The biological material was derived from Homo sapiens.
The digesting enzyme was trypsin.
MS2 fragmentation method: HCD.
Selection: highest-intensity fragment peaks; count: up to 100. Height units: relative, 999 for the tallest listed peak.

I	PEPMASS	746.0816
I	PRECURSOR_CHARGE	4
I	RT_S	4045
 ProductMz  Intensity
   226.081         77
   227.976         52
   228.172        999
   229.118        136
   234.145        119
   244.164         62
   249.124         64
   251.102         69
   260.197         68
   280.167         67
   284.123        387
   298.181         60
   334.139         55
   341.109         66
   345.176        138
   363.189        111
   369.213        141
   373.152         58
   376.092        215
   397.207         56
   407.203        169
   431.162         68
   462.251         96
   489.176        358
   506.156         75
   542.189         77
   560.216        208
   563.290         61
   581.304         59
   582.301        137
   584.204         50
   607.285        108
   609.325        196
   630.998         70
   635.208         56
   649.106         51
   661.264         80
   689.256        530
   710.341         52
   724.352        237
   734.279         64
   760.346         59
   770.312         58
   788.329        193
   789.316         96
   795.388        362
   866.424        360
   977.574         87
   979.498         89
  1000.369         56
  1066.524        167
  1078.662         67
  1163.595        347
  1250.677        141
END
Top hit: SHC(triox)IAEVENDEM(ox)PADLPSLAADFVESK
Conf.: 75%
Other contenders: SHC(triox)IAEVENDEMP(ox)ADLPSLAADFVESK (prob. 10%); anything else (prob. 15%)
Same sequence; the site is what is uncertain.
Protein: Albumin (ALB, P02768) | Observed mass: 2980.297 Da
Explained peaks for the leading candidate:
- internal-EV, 229.118
- y2, 234.145
- internal-PAD, 284.123
- internal-ADF, 334.139
- y3-H2O, 345.176
- y3, 363.189
- internal-PSLA, 369.213
- b3, 376.092
- internal-PADL, 397.207
- internal-M(ox)PAD, 431.162
- y4, 462.251
- b4, 489.176
- internal-NDEM(ox), 506.156
- b5, 560.216
- y11++, 582.301
- y5, 609.325
- a6, 661.264
- b6, 689.256
- y6, 724.352
- b7-H2O, 770.312
- b7, 788.329
- y7, 795.388
- y8, 866.424
- y11, 1163.595